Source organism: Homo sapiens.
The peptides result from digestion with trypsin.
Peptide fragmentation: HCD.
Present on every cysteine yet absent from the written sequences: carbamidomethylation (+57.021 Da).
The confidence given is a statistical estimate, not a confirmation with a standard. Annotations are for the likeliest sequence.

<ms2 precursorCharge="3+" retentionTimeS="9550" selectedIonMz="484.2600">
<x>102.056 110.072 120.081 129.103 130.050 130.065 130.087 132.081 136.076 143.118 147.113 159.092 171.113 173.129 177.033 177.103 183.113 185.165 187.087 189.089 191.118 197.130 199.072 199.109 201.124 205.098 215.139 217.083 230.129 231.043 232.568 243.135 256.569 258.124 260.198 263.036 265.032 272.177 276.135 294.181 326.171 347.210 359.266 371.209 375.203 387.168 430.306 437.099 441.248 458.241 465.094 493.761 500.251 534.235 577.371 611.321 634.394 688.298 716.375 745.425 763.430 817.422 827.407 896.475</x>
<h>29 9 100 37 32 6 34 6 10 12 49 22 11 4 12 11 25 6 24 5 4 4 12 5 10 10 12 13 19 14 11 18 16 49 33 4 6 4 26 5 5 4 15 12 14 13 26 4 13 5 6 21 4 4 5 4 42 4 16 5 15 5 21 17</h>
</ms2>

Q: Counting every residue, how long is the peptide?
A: Residues: 13.

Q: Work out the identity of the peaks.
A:
102.06 Imm-E
120.08 Imm-F
129.10 y1-H2O
130.09 y1-NH3
143.12 int(AV-CO)
147.11 y1
159.09 Imm-W
171.11 int(AV)
177.10 int(GF-CO)
189.09 int(TS)
199.07 int(SE-H2O)
205.10 int(GF)
215.14 int(LE-CO)
217.08 int(SE)
230.13 a2
243.14 int(LE)
258.12 b2
260.20 y2
276.14 int(GFA)
359.27 y3
371.21 b3
375.20 int(GFAV)
430.31 y4
500.25 b4
577.37 y5
634.39 y6
745.43 y7-H2O
763.43 y7

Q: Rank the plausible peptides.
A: AWLETSEGFAVIK - near certain, 99%

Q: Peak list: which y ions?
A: y1, y2, y3, y4, y5, y6 and y7.

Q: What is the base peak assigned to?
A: m/z 120.081 is assigned as Imm-F, that is, the immonium ion of phenylalanine.